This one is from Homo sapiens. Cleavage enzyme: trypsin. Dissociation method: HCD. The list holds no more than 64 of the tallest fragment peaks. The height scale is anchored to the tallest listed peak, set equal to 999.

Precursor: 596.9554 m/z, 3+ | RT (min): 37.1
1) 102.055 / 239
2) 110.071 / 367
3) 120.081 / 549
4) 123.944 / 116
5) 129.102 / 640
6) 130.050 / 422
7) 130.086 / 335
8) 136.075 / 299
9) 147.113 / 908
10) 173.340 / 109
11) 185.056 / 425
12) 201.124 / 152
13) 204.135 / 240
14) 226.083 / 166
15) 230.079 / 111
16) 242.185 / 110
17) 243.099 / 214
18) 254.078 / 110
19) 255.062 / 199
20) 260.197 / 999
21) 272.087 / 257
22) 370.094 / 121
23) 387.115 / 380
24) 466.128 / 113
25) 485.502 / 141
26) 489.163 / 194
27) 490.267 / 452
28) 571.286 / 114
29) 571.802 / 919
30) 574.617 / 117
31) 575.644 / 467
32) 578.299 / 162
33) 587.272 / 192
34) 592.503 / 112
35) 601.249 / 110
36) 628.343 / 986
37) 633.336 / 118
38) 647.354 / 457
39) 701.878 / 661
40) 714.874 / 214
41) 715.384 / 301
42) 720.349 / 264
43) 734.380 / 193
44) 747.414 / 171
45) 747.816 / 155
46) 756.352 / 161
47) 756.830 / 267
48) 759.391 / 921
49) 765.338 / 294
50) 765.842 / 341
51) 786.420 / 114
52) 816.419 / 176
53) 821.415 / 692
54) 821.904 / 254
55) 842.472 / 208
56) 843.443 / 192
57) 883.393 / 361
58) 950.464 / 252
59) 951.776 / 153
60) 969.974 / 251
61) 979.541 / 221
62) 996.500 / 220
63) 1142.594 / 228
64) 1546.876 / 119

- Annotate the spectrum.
  * 147.113 = y1 +K
* 260.197 = y2 +L
* 842.472 = y7
* 979.541 = y8 +H
* 490.267 = y8(2+)
* 1142.594 = y9 +Y
* 571.802 = y9(2+)
* 628.343 = y10(2+) +I
* 701.878 = y11(2+) +F
* 759.391 = y12(2+) +D
* 816.419 = y13(2+) +N
* 272.087 = b2 +[Acetyl]-DN
* 387.115 = b3 +D
* 765.338 = b12(2+)
* 129.102 = y1-18
* 130.086 = y1-17
* 242.185 = y2-18
* 254.078 = b2-18
* 255.062 = b2-17
* 601.249 = b9-17(2+)
* 756.830 = b12-17(2+)
* 130.050 = a1
* 230.079 = internal-ND
* 110.071 = immonium H
* 120.081 = immonium F
* 136.075 = immonium Y
* 765.842 = b12(2+) isotope

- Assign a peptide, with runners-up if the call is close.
  [Acetyl]-DNDFIYHDRVPDLK (0.99)